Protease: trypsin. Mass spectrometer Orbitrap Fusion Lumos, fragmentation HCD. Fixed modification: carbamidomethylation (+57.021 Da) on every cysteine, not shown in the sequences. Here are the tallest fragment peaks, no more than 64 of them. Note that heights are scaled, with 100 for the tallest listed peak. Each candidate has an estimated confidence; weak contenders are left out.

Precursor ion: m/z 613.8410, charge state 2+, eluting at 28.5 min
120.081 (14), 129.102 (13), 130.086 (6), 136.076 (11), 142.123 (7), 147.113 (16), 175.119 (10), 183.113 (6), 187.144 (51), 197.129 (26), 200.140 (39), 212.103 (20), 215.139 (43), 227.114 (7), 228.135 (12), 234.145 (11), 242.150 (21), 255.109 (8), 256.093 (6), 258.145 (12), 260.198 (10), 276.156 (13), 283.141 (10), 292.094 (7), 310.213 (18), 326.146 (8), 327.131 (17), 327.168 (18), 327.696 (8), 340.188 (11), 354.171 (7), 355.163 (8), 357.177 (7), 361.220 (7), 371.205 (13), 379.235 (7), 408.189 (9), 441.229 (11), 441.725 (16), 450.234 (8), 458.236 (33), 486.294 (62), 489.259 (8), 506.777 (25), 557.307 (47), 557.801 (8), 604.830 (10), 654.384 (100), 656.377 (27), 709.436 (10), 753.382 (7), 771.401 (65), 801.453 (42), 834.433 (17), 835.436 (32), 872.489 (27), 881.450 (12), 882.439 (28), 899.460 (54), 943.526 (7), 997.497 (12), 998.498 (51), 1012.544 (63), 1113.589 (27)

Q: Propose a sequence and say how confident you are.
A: ITLQDVVSHSK (0.99)

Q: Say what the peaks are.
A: 147.113 [y1], 234.145 [y2], 371.205 [y3], 458.236 [y4], 557.307 [y5], 656.377 [y6], 771.401 [y7], 899.460 [y8], 450.234 [y8(2+)], 1012.544 [y9], 506.777 [y9(2+)], 1113.589 [y10], 215.139 [b2], 129.102 [y1-18], 130.086 [y1-17], 881.450 [y8-18], 882.439 [y8-17], 441.229 [y8-18(2+)], 441.725 [y8-17(2+)], 197.129 [b2-18], 310.213 [b3-18], 187.144 [a2], 242.150 [internal LQ], 357.177 [internal LQD]

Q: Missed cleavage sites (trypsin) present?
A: No.

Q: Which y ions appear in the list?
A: y1, y2, y3, y4, y5, y6, y7, y8, y9 and y10.